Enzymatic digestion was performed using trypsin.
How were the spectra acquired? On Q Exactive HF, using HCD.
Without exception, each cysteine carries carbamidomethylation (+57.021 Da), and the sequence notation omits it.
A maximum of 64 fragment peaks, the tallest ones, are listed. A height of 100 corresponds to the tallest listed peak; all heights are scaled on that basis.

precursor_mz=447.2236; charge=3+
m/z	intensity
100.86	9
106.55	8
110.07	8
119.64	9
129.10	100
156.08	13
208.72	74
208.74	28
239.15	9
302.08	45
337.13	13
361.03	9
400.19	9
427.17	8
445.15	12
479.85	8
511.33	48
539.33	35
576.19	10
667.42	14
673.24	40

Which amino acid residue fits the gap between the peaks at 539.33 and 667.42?
The match is lysine (K): gap 128.09, residue mass 128.09.

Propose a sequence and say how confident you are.
VRPSVKPMCEH
ID confidence: 0.99

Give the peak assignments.
  511.33 a5
  673.24 y5
  539.33 b5
  667.42 b6
  156.08 y1
  337.13 y5(2+)
  445.15 y3
  576.19 y4
  239.15 b2-NH3
  110.07 imm H

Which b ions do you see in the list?
b5 and b6.